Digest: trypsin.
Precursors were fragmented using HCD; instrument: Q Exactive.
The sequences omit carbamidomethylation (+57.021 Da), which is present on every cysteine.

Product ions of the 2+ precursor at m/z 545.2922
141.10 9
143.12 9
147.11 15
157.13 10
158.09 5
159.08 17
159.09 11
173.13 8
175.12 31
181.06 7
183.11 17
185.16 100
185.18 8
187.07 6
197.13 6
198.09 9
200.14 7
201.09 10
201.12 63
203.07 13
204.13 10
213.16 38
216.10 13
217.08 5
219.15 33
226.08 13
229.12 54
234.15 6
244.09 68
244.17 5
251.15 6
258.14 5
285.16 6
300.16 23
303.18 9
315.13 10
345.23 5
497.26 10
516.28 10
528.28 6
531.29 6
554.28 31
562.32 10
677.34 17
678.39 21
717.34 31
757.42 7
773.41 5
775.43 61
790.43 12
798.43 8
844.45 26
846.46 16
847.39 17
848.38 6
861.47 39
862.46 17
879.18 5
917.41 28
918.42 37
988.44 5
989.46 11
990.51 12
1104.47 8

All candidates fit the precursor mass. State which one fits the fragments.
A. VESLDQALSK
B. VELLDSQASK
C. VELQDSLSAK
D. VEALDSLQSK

D
Matched b and y ions: 5 for A, 5 for B, 4 for C and 9 for D.

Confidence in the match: 99%
Interpreted peaks: 147.11 y1, 234.15 y2, 562.32 y5, 677.34 y6, 790.43 y7, 861.47 y8, 990.51 y9, 229.12 b2, 300.16 b3, 773.41 y7-NH3, 844.45 y8-NH3, 201.12 a2